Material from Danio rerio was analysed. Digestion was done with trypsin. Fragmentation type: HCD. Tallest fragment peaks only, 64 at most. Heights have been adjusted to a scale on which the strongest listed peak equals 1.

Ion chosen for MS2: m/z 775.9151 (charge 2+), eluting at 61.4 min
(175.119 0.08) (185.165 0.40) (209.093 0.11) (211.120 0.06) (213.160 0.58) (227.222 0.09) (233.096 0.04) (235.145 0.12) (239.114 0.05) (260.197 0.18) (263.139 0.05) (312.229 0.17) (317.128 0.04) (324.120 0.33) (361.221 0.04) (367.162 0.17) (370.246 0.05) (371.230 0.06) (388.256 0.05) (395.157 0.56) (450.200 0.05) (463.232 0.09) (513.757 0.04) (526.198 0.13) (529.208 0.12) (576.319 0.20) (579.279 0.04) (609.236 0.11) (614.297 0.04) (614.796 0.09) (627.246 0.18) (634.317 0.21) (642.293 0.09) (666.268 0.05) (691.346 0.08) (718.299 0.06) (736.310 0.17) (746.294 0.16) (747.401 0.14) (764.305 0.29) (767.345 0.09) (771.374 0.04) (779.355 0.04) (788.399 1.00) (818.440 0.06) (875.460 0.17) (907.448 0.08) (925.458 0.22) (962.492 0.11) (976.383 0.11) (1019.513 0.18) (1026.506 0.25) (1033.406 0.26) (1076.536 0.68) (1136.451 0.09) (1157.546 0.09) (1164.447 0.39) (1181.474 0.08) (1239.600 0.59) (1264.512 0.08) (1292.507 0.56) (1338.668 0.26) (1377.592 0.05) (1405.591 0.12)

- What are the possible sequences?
  VIVYGGSGALGSESVR, 99%

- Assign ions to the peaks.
  y1 (175.12), a2 (185.17), b2 (213.16), b3 (312.23), y3 (361.22), y6 (634.32), y7 (747.40), y8 (818.44), y9 (875.46), y10 (962.49), y11 (1019.51), y12 (1076.54), y13 (1239.60), y14 (1338.67)

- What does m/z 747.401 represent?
  The annotation at m/z 747.401 is y7, which stands for the last 7 residues (LGSESVR), charge 1+.

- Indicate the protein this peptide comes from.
  Dihydropteridine reductase (qdprb.2, A0A8M3B0J5), residues 25 to 40.

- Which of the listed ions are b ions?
  b2 and b3.

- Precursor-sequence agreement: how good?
  The error is +3.6 ppm relative to the theoretical m/z of 775.9123.